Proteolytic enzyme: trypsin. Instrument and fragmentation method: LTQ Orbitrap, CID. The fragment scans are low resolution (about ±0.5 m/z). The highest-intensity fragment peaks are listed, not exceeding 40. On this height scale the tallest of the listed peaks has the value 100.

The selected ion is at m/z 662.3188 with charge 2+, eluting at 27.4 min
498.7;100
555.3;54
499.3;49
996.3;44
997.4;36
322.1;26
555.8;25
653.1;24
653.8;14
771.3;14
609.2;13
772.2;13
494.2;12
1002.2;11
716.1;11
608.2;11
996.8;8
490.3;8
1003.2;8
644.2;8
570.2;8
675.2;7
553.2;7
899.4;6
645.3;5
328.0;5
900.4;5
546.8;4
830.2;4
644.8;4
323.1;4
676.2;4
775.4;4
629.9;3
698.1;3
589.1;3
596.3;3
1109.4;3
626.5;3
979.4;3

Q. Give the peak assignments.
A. 322.1 y2, 494.2 y4, 608.2 y5, 771.3 y6, 899.4 y7, 996.3 y8, 498.7 y8^2, 1109.4 y9, 555.3 y9^2, 328.0 b3, 553.2 b5, 830.2 b7, 979.4 y8-NH3, 653.1 precursor-H2O^2

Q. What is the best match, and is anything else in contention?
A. VDLPQYNGDFR
P(correct): 0.99

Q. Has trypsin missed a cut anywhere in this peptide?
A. None present.

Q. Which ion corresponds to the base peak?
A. m/z 498.7 is labelled y8^2, which refers to the last 8 residues (PQYNGDFR), charge 2+.

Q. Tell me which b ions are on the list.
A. b3, b5 and b7.